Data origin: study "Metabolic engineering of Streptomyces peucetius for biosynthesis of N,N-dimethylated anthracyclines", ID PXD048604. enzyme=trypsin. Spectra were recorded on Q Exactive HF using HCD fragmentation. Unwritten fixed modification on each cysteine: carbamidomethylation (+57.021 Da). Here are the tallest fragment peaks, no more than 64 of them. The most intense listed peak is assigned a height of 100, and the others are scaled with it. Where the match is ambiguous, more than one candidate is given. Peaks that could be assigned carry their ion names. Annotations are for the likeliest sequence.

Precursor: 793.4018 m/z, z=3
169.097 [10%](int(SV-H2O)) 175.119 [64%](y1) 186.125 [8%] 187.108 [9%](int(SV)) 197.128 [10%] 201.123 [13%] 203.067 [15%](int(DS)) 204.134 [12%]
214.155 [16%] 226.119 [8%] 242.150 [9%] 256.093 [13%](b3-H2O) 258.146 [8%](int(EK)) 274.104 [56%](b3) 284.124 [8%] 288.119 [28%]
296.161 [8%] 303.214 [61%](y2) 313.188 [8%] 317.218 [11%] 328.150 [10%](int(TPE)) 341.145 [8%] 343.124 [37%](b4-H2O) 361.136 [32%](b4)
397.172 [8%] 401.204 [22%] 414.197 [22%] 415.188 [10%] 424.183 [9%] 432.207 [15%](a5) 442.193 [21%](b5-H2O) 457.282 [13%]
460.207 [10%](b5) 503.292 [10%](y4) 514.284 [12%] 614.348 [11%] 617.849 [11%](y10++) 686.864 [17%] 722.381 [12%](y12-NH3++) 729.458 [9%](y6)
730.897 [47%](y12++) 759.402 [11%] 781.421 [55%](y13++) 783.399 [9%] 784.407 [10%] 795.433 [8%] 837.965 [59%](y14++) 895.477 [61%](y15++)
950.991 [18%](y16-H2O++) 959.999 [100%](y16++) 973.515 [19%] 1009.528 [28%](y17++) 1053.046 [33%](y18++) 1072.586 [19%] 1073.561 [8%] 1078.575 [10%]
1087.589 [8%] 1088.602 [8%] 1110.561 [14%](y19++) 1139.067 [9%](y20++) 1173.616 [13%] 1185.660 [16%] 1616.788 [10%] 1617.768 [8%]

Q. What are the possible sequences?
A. TGDSVEDITPERGYELLAEKR
Confidence in the match: 99%

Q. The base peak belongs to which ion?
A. The ion y16++ accounts for m/z 959.999: the last 16 residues (EDITPERGYELLAEKR), charge 2+.

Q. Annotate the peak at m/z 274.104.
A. Assignment for m/z 274.104: b3, i.e. the first 3 residues (TGD), charge 1+.

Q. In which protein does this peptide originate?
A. DNA topoisomerase 1 (topA, A0ABY6I9D3), residues 861 to 881.